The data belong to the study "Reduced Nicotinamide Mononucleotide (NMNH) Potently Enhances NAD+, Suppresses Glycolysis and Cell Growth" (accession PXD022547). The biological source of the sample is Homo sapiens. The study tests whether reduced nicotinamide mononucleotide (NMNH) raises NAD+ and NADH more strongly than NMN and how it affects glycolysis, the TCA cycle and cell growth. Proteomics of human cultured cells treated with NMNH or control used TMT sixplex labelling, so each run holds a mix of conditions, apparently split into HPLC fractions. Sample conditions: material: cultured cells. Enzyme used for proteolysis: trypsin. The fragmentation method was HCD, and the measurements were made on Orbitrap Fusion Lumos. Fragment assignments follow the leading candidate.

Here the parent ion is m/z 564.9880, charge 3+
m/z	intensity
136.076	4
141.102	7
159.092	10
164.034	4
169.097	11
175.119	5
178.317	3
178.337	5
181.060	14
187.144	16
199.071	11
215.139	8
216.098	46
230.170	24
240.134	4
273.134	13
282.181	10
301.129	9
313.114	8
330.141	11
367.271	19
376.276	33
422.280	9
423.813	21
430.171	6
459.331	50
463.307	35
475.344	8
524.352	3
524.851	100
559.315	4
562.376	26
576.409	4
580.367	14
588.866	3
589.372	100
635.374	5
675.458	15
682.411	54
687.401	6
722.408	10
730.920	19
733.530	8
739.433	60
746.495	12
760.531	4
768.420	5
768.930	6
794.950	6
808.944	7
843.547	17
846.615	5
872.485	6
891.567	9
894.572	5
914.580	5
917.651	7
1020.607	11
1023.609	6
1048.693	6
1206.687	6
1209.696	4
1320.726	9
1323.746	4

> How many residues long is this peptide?
10 residues.

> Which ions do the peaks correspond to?
524.851 -> y5(2+) | 589.372 -> y6(2+) | 739.433 -> y8(2+) | 682.411 -> y7(2+) | 459.331 -> y4(2+) | 216.098 -> b2 | 376.276 -> y1 | 230.170 -> cleaved tag | 423.813 -> y3(2+) | 367.271 -> y2(2+) | 730.920 -> y8-NH3(2+) | 580.367 -> y6-H2O(2+) | 273.134 -> int NW-CO | 330.141 -> b3 | 199.071 -> b2-NH3 | 159.092 -> immonium W | 301.129 -> int NW | 733.530 -> y2 | 313.114 -> b3-NH3 | 917.651 -> y4 | 1048.693 -> y5 | 794.950 -> y9-NH3(2+) | 430.171 -> int NWE | 846.615 -> y3 | 559.315 -> precursor-NH3(3+)

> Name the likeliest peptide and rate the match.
{"SQNWEMAIK(+229.16)K(+229.16)": "high, 99%"}